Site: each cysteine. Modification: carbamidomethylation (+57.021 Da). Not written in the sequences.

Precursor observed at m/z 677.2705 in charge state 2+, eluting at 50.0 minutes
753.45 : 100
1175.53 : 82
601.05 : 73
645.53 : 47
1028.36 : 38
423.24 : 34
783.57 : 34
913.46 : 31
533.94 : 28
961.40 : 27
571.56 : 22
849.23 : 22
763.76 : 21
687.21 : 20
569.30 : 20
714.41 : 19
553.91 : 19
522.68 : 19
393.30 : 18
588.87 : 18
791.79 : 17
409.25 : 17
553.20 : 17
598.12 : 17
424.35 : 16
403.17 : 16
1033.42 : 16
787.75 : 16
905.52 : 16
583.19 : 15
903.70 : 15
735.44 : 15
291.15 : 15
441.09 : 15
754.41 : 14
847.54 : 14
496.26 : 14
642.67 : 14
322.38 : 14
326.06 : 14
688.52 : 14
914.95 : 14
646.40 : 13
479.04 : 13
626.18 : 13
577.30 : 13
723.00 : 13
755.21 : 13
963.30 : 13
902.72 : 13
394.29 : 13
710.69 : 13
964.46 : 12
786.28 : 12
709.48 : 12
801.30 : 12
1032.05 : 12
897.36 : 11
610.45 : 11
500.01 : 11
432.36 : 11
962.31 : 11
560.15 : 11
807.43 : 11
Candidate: HLAACSLCDFC
How sure: 0.99
Formula: C55H84N16O18S3 | Precursor mass error: -3.5 ppm | Observed mass: 1352.526 Da | Peptide ends: one end was not made by the enzyme
What each peak is:
322.38,b3
326.06,y2
393.30,b4
423.24,y3-H2O
441.09,y3
583.19,y4-H2O
601.05,y4
714.41,y5
735.44,b7-H2O
753.45,b7
754.41,b7 isotope
801.30,y6
913.46,b8
961.40,y7
962.31,y7 isotope
1028.36,b9
1175.53,b10

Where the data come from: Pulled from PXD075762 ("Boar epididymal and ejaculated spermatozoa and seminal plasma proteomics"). Source species: Sus scrofa domesticus. The study characterises the proteomes of boar epididymal spermatozoa, ejaculated spermatozoa and seminal plasma to identify seminal plasma proteins bound to ejaculated sperm. Pooled samples from several boars were separated by SDS-PAGE into 20 gel bands each, and each band was analysed by nanoLC-MS/MS, in technical triplicate for the sperm samples. SDS protein extraction, SDS-PAGE (4-20%) cut into 20 bands, in-gel digestion, C18 zip-tip cleanup; nanoLC (PepMap C18 50 cm, 90 min gradient) on LTQ Orbitrap Velos, positive DDA top-20 CID. The sample: strain: Pietrain; material: epididymal spermatozoa; health: mature fertile; fraction: gel band 17; extract: SDS extraction, SDS-PAGE in-gel tryptic digest. Proteolysis was carried out with trypsin. Recorded with CID fragmentation (instrument: LTQ Orbitrap Velos). Fragments were measured at unit resolution, so match them within 0.5 m/z.